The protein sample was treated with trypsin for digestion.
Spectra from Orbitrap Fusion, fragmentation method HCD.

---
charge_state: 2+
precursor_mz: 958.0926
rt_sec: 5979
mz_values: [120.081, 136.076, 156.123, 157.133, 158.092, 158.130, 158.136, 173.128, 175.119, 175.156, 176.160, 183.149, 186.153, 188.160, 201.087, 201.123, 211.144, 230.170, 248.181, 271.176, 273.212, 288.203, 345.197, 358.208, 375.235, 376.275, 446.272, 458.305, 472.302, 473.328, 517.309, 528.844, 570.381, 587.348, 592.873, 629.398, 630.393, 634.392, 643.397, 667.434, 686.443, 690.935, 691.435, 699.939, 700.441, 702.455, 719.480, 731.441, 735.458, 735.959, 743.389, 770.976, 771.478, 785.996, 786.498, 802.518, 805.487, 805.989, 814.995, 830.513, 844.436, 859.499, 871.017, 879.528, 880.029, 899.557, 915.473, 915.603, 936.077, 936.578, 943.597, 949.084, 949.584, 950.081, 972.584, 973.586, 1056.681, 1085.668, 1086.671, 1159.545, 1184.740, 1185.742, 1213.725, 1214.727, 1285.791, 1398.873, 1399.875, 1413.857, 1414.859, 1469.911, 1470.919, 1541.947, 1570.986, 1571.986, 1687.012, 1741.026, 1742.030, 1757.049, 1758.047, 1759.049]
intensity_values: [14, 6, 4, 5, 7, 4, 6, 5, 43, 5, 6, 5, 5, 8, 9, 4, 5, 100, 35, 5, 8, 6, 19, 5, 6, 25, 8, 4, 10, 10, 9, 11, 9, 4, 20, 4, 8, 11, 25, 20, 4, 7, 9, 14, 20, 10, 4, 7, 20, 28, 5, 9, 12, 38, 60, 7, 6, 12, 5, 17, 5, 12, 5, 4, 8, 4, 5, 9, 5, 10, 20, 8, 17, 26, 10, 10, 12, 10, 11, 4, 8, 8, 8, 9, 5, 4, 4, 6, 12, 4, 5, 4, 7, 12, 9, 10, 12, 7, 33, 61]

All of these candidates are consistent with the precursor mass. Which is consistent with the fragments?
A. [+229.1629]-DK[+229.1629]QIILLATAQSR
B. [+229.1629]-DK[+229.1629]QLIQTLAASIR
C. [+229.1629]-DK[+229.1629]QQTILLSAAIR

B: [+229.1629]-DK[+229.1629]QLIQTLAASIR.

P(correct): 99%
Fragment ions:
158.092: y1-NH3
175.119: y1
230.170: whole tag
271.176: y2-NH3
288.203: y2
345.197: b1
358.208: y3-NH3
375.235: y3
446.272: y4
517.309: y5
592.873: b6++
630.393: y6
634.392: b7-H2O++
643.397: b7++
690.935: b8-H2O++
691.435: b8-H2O++ isotope
699.939: b8++
700.441: b8++ isotope
702.455: b2
731.441: y7
735.458: b9++
735.959: b9++ isotope
770.976: b10++
771.478: b10++ isotope
785.996: y12++
786.498: y12++ isotope
802.518: a3
805.487: b11-H2O++
805.989: b11-H2O++ isotope
830.513: b3
859.499: y8
915.603: a4
943.597: b4
949.084: precursor-H2O++
949.584: precursor-NH3++
950.081: precursor-NH3++ isotope
972.584: y9
973.586: y9 isotope
1056.681: b5
1085.668: y10
1086.671: y10 isotope
1184.740: b6
1185.742: b6 isotope
1213.725: y11
1214.727: y11 isotope
1285.791: b7
1398.873: b8
1399.875: b8 isotope
1469.911: b9
1470.919: b9 isotope
1570.986: y12
1571.986: y12 isotope